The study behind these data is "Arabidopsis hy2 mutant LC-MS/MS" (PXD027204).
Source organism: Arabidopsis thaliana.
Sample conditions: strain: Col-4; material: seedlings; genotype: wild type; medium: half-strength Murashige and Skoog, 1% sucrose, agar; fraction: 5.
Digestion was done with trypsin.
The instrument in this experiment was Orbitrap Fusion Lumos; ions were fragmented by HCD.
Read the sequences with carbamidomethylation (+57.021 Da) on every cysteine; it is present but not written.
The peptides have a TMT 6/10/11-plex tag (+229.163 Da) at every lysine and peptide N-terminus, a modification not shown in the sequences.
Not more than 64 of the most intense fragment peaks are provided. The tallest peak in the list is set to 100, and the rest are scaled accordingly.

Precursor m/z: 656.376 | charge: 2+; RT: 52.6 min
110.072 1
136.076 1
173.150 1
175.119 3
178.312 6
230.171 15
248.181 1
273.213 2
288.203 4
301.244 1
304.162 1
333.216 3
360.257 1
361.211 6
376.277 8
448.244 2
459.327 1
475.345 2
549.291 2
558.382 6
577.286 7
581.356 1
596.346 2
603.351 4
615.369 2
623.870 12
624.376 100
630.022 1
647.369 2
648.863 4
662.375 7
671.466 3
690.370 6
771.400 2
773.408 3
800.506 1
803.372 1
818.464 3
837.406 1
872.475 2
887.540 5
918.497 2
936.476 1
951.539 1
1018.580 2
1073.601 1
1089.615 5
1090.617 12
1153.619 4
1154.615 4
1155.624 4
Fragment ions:
mz,ion
376.277,y1+
475.345,y2+
951.539,y6+
361.211,b1+
448.244,b2+
577.286,b3+
690.370,b4+
837.406,b5+
936.476,b6+
558.382,y3-CH4SO+
671.466,y4-CH4SO+
800.506,y5-CH4SO+
887.540,y6-CH4SO+
773.408,b5-CH4SO+
872.475,b6-CH4SO+
333.216,a1+
549.291,a3+
662.375,a4+
624.376,precursor-CH4SO++
647.369,precursor-H2O++
230.171,cleaved tag
Proposed sequence: MSEIM[Oxidation]VK (confident, 99%)
PTMs: oxidation on M5 | Elemental formula: C51[13C]8H104N10[15N]2O16S2 | Matched intensity: 67% | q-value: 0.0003 | Neutral mass: 1310.737 Da | Stretches of unproven order: none